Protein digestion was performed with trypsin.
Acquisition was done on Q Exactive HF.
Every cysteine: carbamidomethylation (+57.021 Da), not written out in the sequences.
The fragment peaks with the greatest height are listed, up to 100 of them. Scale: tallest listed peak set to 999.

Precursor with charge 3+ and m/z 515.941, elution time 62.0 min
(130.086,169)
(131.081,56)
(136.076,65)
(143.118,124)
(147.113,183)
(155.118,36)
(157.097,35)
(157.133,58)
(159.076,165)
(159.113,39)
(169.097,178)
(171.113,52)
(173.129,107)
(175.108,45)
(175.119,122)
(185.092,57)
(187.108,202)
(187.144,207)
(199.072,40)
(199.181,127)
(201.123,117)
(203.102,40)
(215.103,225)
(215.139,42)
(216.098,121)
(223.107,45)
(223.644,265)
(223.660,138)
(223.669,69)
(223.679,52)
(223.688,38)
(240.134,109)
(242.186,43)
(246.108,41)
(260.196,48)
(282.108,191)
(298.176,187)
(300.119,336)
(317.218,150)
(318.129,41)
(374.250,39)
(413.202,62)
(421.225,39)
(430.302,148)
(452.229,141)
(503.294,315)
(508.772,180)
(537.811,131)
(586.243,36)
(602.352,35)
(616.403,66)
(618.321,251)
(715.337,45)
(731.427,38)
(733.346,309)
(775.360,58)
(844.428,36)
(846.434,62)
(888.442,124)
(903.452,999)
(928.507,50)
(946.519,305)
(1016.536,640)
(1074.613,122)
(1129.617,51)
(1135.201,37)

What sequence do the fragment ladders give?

Precursor record: m/z 515.941 | charge 3+ | neutral mass 1544.801 Da.

Beginning at water plus a proton (19.018), read the y ions from the C-terminus:
y1 147.113: +128.095 = K
y3 374.250: +227.137 = a gap, perhaps A + R, or L/I + N, or Q + V
y4 503.294: +129.044 = E
y5 618.321: +115.027 = D
y6 733.346: +115.025 = D
y7 846.434: +113.088 = L/I
y8 903.452: +57.018 = G
y9 1016.536: +113.084 = L/I
y10 1129.617: +113.081 = L/I
How far from the last y ion to MH+? 416.19 = a gap that this step does not resolve

b-ion ladder, read starting at the N-terminus, from a single proton (1.007):
b2 215.103: +214.096 = a gap, perhaps D + V
b 928.507: +713.404 = a gap that this step does not resolve

The complement of y 1129.617 lies 202.10 from b 215.103: a gap, perhaps A + M, or T + T

From these steps alone: (214.096 Da)(202.10 Da)LLGLDDE(227.137 Da)K. Read L as L or I.

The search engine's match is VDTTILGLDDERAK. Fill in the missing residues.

VD accounts for the 214.096 gap (calc. 214.095).
TT accounts for the 202.10 gap (calc. 202.095).
RA accounts for the 227.137 gap (calc. 227.138).
Total: 1544.805 Da calculated, 1544.801 Da from the precursor.

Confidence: firm
Annotated peaks:
903.452 y8
1016.536 y9
300.119 int. DTT-H2O
503.294 y4
733.346 y6
618.321 y5
215.103 b2
187.144 int. TI-CO
187.108 a2
147.113 y1
508.772 y9++
130.086 y1-NH3
452.229 y8++
143.118 int. LG-CO
201.123 y2-NH3
846.434 y7
185.092 int. TT-H2O
171.113 int. LG
1129.617 y10
928.507 b9
715.337 y6-H2O
175.108 int. TT-CO
215.139 int. TI
318.129 int. DTT
203.102 int. TT
374.250 y3